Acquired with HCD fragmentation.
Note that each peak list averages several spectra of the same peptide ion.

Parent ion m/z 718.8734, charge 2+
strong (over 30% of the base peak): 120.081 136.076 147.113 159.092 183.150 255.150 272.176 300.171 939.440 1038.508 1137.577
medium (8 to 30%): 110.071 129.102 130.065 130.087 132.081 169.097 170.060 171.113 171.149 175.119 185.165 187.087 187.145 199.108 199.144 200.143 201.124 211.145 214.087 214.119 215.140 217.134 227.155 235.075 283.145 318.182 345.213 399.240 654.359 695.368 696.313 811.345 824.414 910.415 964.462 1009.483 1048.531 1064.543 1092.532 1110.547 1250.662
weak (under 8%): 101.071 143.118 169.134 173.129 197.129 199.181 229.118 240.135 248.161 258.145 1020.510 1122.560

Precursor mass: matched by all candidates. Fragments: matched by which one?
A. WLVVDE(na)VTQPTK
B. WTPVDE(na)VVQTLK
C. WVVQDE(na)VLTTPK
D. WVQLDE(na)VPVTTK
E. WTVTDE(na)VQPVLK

The answer is A. The b and y ions that match come to 11 for A, 2 for B, 4 for C, 4 for D and 2 for E.

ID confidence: 99%
Peaks accounted for:
101.071: immonium Q
129.102: y1-H2O+
130.087: y1-NH3+
147.113: y1+
159.092: immonium W
171.113: internal-PT-CO
171.149: internal-VV-CO
173.129: internal-VT-CO
199.108: internal-PT
199.144: internal-VV
201.124: internal-VT
248.161: y2+
272.176: a2+
300.171: b2+
345.213: y3+
399.240: b3+
824.414: y7+
939.440: y8+
1038.508: y9+
1064.543: a9+
1092.532: b9+
1137.577: y10+
1250.662: y11+